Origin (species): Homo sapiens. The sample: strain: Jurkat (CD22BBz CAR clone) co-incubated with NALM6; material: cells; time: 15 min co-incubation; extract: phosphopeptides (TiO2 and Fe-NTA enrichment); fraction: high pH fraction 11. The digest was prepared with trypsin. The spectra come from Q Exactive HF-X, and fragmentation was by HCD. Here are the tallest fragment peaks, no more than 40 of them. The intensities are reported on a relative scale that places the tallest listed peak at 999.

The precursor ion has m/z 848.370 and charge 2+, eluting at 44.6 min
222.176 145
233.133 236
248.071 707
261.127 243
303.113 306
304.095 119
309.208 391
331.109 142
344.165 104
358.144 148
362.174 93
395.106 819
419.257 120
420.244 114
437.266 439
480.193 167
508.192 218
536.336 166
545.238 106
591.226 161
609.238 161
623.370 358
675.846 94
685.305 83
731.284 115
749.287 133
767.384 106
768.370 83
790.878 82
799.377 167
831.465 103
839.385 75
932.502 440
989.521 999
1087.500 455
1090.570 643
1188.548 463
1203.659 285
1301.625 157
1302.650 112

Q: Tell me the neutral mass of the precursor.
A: Result 1694.725 Da; calc: (m/z − 1.00728) × 2.

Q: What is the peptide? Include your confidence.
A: SC(cam)M(ox)LTGT(ph)PESVQSAK(+4)
Certainty: 0.98

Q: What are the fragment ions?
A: [(989.52, "y10-H3PO4"), (395.11, "b3"), (248.07, "b2"), (1090.57, "y11-H3PO4"), (1188.55, "y11"), (1087.50, "y10"), (932.50, "y9-H3PO4"), (437.27, "y4"), (309.21, "y3"), (623.37, "y6"), (1203.66, "y12-H3PO4"), (261.13, "internal-M(ox)L"), (233.13, "internal-M(ox)L-CO"), (508.19, "b4"), (799.38, "p-H3PO4^2"), (480.19, "a4"), (536.34, "y5"), (591.23, "b5-H2O"), (609.24, "b5"), (1301.63, "y12"), (222.18, "y2"), (331.11, "b3-CH4SO"), (419.26, "y4-H2O"), (420.24, "y4-NH3"), (545.24, "b5-CH4SO"), (344.17, "internal-M(ox)LT-H2O"), (675.85, "y13-H3PO4^2"), (362.17, "internal-M(ox)LT")]

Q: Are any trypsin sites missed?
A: No missed cleavages.

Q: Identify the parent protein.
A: Far upstream element-binding protein 1 (FUBP1, Q96AE4), residues 147 to 161.

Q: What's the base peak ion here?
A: mz=989.521; ion=y10-H3PO4; description=the last 10 residues (GTPESVQSAK), charge 1+ after loss of phosphoric acid